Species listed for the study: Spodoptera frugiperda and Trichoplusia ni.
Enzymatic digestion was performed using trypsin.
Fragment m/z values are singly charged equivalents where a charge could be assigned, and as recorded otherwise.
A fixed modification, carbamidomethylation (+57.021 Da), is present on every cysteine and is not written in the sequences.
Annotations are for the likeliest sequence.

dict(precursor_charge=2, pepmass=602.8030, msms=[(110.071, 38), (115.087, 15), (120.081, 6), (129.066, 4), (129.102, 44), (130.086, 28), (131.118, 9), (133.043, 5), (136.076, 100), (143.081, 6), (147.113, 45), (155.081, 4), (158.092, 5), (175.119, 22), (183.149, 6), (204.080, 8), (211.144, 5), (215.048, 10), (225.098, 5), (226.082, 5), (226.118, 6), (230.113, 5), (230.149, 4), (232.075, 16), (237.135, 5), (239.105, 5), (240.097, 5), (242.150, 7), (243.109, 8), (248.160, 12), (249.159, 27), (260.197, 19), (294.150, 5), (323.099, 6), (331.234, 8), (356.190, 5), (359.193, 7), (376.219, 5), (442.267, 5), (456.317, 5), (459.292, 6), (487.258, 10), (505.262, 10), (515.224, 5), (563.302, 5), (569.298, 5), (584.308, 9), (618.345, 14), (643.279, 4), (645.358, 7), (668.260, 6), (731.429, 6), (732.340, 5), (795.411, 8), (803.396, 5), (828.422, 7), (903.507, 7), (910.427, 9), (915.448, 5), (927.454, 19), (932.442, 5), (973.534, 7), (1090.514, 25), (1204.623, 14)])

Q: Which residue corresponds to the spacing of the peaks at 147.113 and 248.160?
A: The distance between the peaks is 101.047, which fits the residue mass of threonine (T), 101.048.

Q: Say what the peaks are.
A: 147.113 [y1], 248.160 [y2], 376.219 [y3], 505.262 [y4], 618.345 [y5], 731.429 [y6], 973.534 [y8], 232.075 [b2], 129.102 [y1-H2O], 130.086 [y1-NH3], 230.149 [y2-H2O], 359.193 [y3-NH3], 204.080 [a2], 356.190 [int(NQL)], 133.043 [C(cam) immonium]

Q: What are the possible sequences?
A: {"ACNQLLEQTK": "99%"}

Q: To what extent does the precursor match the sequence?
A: The m/z calculates to 602.8032, so the error is -0.3 ppm.

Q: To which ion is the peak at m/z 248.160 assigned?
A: The peak at m/z 248.160 is the ion y2, which here means the last 2 residues (TK), charge 1+.

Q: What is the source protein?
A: Fanconi anemia group I protein homolog isoform X1 (LOC118264521, A0A9R0F3L4, Spodoptera frugiperda), residues 806 to 815 (shared; other genes: 1).